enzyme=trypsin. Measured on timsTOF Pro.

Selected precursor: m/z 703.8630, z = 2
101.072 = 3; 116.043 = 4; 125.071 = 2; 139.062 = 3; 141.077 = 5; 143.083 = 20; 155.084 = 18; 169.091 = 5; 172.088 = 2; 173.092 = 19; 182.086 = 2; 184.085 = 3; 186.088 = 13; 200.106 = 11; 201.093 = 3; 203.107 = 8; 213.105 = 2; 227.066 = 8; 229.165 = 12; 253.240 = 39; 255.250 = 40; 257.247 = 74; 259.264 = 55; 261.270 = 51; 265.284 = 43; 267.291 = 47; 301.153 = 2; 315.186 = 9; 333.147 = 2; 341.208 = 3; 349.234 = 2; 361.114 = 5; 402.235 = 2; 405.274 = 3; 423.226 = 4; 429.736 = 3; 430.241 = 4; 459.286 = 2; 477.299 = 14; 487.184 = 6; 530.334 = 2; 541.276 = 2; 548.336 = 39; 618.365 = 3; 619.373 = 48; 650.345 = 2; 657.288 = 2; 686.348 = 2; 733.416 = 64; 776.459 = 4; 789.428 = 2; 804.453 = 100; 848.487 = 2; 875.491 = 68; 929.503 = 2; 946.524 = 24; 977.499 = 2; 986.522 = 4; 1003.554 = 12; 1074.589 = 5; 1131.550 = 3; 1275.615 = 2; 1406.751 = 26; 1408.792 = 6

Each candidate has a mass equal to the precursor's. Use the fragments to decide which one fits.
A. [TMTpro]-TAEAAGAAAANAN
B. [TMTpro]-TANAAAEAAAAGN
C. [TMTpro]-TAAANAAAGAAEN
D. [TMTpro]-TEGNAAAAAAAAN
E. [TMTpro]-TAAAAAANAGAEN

C. Matched fragment ions of the b and y series: 1 for A, 3 for B, 9 for C, 0 for D and 6 for E.

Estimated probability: 99%
Assigned peaks: 459.286 b_2-H2O; 477.299 b_2; 548.336 b_3; 619.373 b_4; 657.288 y_8-NH3; 733.416 b_5; 776.459 a_6; 804.453 b_6; 875.491 b_7; 929.503 b_8-NH3; 946.524 b_8; 986.522 b_9-NH3; 1003.554 b_9; 1074.589 b_10